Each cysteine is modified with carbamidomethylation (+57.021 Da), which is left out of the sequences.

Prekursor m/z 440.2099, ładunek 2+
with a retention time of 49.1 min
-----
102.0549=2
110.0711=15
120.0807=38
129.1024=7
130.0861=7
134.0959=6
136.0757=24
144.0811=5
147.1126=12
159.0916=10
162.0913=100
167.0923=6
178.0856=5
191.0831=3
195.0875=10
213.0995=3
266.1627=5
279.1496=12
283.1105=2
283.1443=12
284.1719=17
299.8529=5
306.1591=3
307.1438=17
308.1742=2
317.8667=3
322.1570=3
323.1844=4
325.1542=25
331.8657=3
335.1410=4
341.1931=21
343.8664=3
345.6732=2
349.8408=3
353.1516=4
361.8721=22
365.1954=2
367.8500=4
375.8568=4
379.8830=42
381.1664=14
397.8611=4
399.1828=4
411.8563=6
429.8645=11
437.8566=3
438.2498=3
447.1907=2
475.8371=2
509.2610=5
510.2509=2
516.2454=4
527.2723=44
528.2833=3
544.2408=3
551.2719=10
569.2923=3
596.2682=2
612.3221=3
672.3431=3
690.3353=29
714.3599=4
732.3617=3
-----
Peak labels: 147.1126 [y1 +K]; 284.1719 [y2 +H]; 341.1931 [y3 +G]; 527.2723 [y4 +W]; 690.3353 [y5 +Y]; 345.6732 [y5^2]; 353.1516 [b2 +[Acetyl]-FY]; 129.1024 [y1-18]; 130.0861 [y1-17]; 266.1627 [y2-18]; 323.1844 [y3-18]; 509.2610 [y4-18]; 510.2509 [y4-17]; 335.1410 [b2-18]; 162.0913 [a1]; 325.1542 [a2]; 167.0923 [int. GH-28]; 195.0875 [int. GH]; 381.1664 [int. WGH]; 110.0711 [Imm-H]; 120.0807 [Imm-F]; 136.0757 [Imm-Y]; 159.0916 [Imm-W]
Putative IDs:
  [Acetyl]-FYWGHK	99%
Formula: C45H54N10O9 | Precursor error: -2.6 ppm | Bond coverage: 5 of 5 | Protein match: ATP-citrate synthase (ACLY, P53396) | Protein positions: 541-546 | Taxon: Homo sapiens | Observed mass: 878.405 Da

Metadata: Organism(s): Homo sapiens. The proteins were cleaved with trypsin. The experiment used HCD for fragmentation.